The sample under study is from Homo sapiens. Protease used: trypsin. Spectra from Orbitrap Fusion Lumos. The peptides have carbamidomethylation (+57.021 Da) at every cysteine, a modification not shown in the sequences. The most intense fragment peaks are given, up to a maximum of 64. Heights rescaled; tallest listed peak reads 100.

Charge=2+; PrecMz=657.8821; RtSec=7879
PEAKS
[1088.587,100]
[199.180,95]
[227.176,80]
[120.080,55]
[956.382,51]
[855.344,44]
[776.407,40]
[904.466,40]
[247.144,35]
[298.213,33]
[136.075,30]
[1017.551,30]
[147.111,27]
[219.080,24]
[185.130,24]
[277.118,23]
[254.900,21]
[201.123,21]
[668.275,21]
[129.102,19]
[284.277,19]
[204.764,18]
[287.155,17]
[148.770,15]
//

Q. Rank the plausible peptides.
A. ILALQLCGWIK
Probability correct: 99%

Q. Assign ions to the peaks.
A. 1088.587 = y(9), 199.180 = a(2), 227.176 = b(2), 776.407 = y(6), 904.466 = y(7), 298.213 = b(3), 1017.551 = y(8), 147.111 = y(1), 185.130 = LA internal, 129.102 = y(1)-H2O

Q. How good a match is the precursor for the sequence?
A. Referenced to the computed m/z of 657.8838, the error is -2.5 ppm.

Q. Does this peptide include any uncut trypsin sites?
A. The peptide contains none.

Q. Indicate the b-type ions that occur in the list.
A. b2 and b3.

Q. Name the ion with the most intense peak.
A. mz=1088.587; ion=y(9); description=the last 9 residues (ALQLCGWIK), charge 1+